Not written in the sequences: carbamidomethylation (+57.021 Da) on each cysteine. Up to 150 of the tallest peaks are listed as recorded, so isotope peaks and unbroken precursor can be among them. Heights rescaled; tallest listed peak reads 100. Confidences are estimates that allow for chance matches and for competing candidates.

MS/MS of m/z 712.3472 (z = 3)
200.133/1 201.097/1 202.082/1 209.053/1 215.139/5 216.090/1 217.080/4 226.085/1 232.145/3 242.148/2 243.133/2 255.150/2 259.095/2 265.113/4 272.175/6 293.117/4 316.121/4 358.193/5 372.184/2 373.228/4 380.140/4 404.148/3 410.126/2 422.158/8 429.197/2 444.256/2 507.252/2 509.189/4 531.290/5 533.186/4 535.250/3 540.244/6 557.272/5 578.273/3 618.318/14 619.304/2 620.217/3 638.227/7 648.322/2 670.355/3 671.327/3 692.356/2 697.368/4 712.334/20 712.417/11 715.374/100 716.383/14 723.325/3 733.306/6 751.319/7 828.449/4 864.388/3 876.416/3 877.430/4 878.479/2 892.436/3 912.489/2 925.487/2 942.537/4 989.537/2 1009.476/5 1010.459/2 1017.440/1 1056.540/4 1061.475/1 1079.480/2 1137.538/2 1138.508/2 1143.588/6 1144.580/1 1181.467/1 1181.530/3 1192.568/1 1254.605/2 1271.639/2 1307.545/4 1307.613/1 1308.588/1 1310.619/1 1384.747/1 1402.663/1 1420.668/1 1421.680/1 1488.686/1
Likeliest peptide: SEYEEILQSNNLPSSATPR
How sure: 0.99
Formula: C90H143N25O35
Calculated monoisotopic mass: 2134.0178 Da
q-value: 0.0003
Neutral mass: 2134.020 Da
Ion assignments: internal SN (202.082), internal EI-CO (215.139), b2 (217.080), internal LQ (242.148), internal EI (243.133), y2-NH3 (255.150), y2 (272.175), y7^2 (358.193), b3 (380.140), internal EYE-H2O (404.148), internal EYE (422.158), y4 (444.256), b4 (509.189), y5 (531.290), y6 (618.318), b5-H2O (620.217), b5 (638.227), y7-H2O (697.368), y7 (715.374), y7 isotope (716.383), b6-H2O (733.306), b6 (751.319), y8 (828.449), b7 (864.388), y9-NH3 (925.487), y10 (1056.540), b9-H2O (1061.475), b9 (1079.480), y11 (1143.588), y12-NH3 (1254.605), y12 (1271.639), b12-H2O (1402.663), b12 (1420.668), b12 isotope (1421.680)

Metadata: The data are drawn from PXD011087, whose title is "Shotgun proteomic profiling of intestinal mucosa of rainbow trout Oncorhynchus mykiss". Taxon: Oncorhynchus mykiss. The peptides result from digestion with trypsin. Acquisition instrument: TripleTOF 5600.